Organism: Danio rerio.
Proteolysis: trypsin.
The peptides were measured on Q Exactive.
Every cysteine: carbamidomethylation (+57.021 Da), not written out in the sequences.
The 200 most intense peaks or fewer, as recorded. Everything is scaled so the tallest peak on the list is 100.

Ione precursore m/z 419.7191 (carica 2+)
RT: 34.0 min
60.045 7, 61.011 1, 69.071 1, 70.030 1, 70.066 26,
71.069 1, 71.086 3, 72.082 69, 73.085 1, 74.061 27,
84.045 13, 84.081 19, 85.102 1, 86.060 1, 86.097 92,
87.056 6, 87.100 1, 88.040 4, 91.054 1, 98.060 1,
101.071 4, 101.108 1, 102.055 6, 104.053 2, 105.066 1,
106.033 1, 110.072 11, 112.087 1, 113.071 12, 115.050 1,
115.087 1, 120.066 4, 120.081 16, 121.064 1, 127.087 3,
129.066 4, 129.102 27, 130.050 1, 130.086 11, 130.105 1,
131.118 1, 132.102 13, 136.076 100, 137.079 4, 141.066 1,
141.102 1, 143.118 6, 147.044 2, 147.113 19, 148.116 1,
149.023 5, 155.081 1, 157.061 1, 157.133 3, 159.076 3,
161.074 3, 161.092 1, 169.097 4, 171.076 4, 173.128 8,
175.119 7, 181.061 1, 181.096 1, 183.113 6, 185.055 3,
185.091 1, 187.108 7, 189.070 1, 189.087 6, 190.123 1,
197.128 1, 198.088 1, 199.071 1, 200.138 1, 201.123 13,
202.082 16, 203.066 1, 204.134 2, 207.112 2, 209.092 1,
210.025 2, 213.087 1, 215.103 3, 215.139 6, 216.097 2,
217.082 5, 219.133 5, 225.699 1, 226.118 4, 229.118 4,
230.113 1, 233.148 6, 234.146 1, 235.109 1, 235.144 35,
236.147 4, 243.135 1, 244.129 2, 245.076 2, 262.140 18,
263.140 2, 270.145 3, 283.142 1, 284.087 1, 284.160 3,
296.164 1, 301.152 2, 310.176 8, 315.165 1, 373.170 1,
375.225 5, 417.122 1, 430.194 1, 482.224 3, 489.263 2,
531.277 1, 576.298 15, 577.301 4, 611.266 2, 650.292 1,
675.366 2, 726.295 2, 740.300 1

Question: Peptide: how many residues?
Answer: Its length is 7 residues.

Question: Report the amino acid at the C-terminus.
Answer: Lysine (K)

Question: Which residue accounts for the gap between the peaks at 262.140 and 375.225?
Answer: The separation is 113.085, consistent with leucine or isoleucine (L/I) at residue mass 113.084.

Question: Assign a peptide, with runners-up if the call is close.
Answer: {"YVSNIDK": "99%"}

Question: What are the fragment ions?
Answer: imm(S) at 60.045; imm(V) at 72.082; imm(V) 13C at 73.085; imm(K-17) at 84.081; imm(L/I) at 86.097; imm(N) at 87.056; imm(L/I) 13C at 87.100; imm(D) at 88.040; imm(K) at 101.108; y1-18 at 129.102; y1-17 at 130.086; y1-18 13C at 130.105; imm(Y) at 136.076; imm(Y) 13C at 137.079; y1 at 147.113; y1 13C at 148.116; internal VS-18 at 169.097; internal VS at 187.108; internal ID-28 at 201.123; internal SN at 202.082; internal ID at 229.118; a2 at 235.144; a2 13C at 236.147; y2-18 at 244.129; y2 at 262.140; y2 13C at 263.140; internal VSN-18 at 283.142; internal VSN at 301.152; internal SNI at 315.165; y3 at 375.225; internal SNID at 430.194; y4 at 489.263; y5 at 576.298; y5 13C at 577.301; y6 at 675.366

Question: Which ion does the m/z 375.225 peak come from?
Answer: The m/z 375.225 peak is y3, meaning the last 3 residues (IDK), charge 1+.